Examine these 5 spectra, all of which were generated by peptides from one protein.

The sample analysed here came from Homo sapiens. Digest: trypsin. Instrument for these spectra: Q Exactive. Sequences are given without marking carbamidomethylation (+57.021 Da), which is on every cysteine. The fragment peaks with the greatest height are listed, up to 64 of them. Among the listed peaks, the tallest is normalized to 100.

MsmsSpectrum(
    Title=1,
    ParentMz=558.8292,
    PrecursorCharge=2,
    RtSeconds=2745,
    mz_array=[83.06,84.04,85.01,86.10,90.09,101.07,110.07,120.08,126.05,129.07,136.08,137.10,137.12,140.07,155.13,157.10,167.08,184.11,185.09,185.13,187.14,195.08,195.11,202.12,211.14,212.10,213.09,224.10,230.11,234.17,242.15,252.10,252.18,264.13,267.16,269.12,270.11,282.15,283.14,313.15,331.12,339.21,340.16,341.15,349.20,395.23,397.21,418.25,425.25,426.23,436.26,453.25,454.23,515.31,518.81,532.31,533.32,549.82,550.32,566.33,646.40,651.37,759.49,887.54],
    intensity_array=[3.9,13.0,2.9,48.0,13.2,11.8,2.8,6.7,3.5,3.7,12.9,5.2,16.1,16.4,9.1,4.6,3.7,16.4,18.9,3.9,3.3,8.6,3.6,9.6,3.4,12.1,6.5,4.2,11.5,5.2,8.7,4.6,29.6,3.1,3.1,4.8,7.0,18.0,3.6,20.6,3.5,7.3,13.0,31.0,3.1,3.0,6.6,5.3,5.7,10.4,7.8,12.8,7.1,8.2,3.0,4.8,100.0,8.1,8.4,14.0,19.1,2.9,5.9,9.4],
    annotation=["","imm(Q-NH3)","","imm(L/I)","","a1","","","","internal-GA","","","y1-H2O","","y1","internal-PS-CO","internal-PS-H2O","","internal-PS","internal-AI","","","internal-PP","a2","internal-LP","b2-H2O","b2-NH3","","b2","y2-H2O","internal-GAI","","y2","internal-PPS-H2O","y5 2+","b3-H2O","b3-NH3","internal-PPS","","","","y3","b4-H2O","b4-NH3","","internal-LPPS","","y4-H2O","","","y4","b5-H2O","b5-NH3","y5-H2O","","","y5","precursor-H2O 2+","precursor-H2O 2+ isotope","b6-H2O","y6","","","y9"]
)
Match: QTGAILPPSPK[+8.0142] (confident)

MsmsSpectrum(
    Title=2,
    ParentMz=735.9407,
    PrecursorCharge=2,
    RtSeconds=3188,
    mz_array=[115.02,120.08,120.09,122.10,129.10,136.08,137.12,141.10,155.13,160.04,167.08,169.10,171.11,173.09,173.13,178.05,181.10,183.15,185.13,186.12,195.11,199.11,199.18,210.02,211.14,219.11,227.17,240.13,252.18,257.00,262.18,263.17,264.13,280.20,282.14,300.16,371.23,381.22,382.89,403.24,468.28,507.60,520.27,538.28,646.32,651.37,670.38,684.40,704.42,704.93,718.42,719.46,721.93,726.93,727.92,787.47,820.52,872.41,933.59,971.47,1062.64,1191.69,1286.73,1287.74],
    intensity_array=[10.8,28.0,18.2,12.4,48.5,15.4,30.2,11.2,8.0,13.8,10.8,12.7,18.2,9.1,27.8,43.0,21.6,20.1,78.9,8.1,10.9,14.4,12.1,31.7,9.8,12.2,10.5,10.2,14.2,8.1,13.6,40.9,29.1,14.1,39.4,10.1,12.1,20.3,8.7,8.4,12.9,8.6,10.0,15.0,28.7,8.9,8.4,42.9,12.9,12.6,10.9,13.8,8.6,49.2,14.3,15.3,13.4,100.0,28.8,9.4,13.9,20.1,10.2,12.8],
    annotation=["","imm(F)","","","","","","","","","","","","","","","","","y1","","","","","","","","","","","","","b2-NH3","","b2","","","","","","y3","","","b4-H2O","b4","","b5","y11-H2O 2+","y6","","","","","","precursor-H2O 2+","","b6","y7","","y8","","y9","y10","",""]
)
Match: LR[+10.0083]EELK[+8.0142]PIAFAR[+10.0083] (confident)

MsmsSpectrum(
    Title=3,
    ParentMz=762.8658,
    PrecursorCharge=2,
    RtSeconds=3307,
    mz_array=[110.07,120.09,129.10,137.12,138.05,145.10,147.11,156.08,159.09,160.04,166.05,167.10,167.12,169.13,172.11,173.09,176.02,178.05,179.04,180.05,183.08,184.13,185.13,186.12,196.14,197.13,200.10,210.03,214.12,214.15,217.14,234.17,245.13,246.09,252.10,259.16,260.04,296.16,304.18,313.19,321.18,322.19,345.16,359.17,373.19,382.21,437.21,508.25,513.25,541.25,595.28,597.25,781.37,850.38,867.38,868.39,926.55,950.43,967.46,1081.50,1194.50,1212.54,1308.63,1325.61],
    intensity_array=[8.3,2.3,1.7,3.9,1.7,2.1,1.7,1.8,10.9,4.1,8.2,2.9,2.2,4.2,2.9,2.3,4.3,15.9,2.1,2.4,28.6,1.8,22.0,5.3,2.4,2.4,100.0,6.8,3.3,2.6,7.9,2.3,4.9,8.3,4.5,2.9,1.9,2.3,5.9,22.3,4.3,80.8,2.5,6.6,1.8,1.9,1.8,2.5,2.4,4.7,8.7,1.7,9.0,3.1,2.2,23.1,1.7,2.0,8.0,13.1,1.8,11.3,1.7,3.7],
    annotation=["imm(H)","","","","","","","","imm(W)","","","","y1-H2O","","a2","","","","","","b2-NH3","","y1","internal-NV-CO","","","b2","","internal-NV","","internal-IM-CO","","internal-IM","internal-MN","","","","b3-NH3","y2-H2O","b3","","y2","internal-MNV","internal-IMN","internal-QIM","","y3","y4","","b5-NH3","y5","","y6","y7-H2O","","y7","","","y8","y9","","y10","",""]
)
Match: AQIMNVSWSADHR[+10.0083] (confident)

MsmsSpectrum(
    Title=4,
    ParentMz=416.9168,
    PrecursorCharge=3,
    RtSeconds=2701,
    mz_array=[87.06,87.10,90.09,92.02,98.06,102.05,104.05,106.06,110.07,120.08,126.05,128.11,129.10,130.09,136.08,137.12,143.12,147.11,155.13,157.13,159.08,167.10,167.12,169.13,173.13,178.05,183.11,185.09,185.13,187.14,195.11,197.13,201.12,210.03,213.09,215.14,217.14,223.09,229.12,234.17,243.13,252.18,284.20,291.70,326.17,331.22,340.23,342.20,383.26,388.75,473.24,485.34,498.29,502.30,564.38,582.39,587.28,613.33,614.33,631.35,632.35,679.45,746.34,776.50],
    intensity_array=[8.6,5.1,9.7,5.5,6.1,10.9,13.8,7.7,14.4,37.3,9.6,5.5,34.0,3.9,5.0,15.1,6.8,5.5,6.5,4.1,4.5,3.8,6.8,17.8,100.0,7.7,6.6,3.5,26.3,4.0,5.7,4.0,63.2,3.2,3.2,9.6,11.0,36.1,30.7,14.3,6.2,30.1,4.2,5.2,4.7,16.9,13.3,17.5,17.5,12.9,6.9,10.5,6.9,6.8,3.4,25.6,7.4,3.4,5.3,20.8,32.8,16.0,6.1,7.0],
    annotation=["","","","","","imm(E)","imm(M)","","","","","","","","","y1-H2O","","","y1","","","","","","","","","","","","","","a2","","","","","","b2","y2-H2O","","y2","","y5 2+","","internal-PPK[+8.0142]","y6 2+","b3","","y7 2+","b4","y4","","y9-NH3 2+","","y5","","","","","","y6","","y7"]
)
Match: VEIMPPPPK[+8.0142]PK[+8.0142] (confident)

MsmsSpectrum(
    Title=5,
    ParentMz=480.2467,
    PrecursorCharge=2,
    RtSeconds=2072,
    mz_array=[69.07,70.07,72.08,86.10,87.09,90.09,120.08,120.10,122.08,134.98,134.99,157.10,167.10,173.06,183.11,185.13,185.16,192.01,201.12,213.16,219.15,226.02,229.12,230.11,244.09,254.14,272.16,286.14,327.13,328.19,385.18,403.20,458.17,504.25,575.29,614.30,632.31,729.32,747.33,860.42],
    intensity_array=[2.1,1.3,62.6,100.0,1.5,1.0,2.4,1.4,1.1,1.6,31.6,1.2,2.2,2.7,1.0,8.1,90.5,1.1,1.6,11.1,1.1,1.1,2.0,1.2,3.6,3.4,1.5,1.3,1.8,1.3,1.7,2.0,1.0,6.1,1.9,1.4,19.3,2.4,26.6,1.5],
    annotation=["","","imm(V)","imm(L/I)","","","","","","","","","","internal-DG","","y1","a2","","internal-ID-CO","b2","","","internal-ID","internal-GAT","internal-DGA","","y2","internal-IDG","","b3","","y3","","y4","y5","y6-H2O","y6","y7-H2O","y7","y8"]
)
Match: VIDGATMSR[+10.0083] (confident)

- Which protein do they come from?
  Lipoamide acyltransferase component of branched-chain alpha-keto acid dehydrogenase complex, mitochondrial (DBT, P11182).

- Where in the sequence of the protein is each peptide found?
  QTGAILPPSPK (212-222), VEIMPPPPKPK (223-233), LREELKPIAFAR (290-301), AQIMNVSWSADHR (441-453), VIDGATMSR (454-462).

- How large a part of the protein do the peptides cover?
  covered=56; length=482 residues; coverage=12%